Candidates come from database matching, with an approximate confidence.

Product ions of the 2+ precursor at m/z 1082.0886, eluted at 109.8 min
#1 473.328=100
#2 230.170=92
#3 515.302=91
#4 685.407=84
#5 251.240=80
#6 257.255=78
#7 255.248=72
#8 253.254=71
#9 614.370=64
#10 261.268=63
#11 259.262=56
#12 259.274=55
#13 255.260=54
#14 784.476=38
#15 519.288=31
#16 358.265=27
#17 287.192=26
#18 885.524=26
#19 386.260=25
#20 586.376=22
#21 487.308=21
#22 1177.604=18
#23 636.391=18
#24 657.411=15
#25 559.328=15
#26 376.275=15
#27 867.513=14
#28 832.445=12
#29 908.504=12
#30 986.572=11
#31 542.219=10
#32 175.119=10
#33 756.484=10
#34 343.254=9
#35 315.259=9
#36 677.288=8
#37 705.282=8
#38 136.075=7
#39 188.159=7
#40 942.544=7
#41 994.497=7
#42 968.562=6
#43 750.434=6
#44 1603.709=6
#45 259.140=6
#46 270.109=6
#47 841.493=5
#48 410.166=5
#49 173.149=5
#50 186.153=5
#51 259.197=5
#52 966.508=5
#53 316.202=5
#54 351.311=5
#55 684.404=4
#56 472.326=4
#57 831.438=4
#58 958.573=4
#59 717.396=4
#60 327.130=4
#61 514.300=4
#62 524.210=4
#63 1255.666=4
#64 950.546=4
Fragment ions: 136.075 is imm Y; 230.170 is cleaved tag; 259.197 is a1; 270.109 is PGD internal; 287.192 is b1; 327.130 is PGDG internal; 358.265 is a2; 376.275 is y1; 386.260 is b2; 473.328 is y2; 487.308 is a3; 515.302 is b3; 542.219 is PGDGTN internal; 586.376 is a4; 614.370 is b4; 636.391 is y3; 657.411 is a5; 685.407 is b5; 750.434 is y4; 756.484 is a6; 784.476 is b6; 867.513 is b7-H2O; 885.524 is b7; 908.504 is y6; 958.573 is a8; 968.562 is b8-H2O; 986.572 is b8; 1177.604 is y9; 1255.666 is b11
Proposed sequence: [TMT6plex]-GVEVAVTTPGDGTNYPK[TMT6plex] (confidence 99%)
Elemental formula: C90[13C]8H157N21[15N]2O31 | Calculated monoisotopic mass: 2162.1625 Da | Bonds covered: 13 of 16 | Protein: peptidylprolyl isomerase (MGAL_10B090571, A0A8B6EBJ6) | Species: Mytilus galloprovincialis | Precursor neutral mass: 2162.163 Da | Residues whose order the peaks leave open: P9-D11, G12-T13

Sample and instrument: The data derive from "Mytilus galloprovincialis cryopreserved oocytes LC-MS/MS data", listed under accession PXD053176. Taxonomy: Mytilus galloprovincialis. Recorded for this sample: material: oocytes; multiplexed conditions: seawater control, DMSO 1.5 M, ethylene glycol 1.5 M, each cryoprotectant with flash freezing or monitored slow freezing; fraction: 3. Protein digestion was performed with trypsin. Instrument = LTQ Orbitrap Elite.